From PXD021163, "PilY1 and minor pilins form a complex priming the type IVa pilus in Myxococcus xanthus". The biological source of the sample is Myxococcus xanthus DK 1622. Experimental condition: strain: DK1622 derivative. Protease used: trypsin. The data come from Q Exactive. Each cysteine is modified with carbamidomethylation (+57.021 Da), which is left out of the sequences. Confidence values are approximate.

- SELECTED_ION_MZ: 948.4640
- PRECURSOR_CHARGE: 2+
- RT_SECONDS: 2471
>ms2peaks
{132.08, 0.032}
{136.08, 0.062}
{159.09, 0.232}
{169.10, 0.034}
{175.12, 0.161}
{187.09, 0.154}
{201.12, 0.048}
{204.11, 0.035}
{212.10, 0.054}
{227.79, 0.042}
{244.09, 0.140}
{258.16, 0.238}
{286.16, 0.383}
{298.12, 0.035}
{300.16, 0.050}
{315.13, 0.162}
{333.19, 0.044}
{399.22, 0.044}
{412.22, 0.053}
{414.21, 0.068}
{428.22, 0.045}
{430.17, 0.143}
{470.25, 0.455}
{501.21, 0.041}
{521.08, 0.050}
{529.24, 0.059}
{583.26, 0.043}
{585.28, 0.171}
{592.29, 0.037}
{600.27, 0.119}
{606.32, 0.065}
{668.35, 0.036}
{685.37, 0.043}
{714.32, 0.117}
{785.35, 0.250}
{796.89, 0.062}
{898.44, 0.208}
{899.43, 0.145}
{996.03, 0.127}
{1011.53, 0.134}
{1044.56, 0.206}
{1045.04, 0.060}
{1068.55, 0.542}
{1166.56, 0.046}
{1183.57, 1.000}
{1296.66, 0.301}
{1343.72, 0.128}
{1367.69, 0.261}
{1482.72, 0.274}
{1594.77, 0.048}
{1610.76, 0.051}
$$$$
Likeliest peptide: VWQDALDGLLAEDHSAR (high)
PTMs: none; Elemental formula: C82H126N24O28; Theoretical neutral mass: 1894.9173 Da; Precursor error: -2.1 ppm; Explained intensity: 78%; Source protein: Hydrolase, alpha/beta fold family (MXAN_0201, Q1DFU0); Position in protein: 230-246; Order taken from the database: V1-W2, S15-A16
Labelled peaks:
| m/z | ion |
|---|---|
| 175.12 | y1 +R |
| 333.19 | y3 +SA |
| 470.25 | y4 +H |
| 585.28 | y5 +D |
| 714.32 | y6 +E |
| 785.35 | y7 +A |
| 898.44 | y8 +L |
| 1011.53 | y9 +L |
| 1068.55 | y10 +G |
| 1183.57 | y11 +D |
| 592.29 | y11 2+ |
| 1296.66 | y12 +L |
| 1367.69 | y13 +A |
| 1482.72 | y14 +D |
| 1610.76 | y15 +Q |
| 286.16 | b2 +VW |
| 414.21 | b3 +Q |
| 529.24 | b4 +D |
| 600.27 | b5 +A |
| 1166.56 | y11-NH3 |
| 796.89 | y15-H2O 2+ |
| 583.26 | b5-NH3 |
| 258.16 | a2 |
| 244.09 | int QD |
| 300.16 | int DAL |
| 399.22 | int LDGL |
| 428.22 | int QDAL |
| 430.17 | int WQD |
| 501.21 | int WQDA |
| 159.09 | imm. W |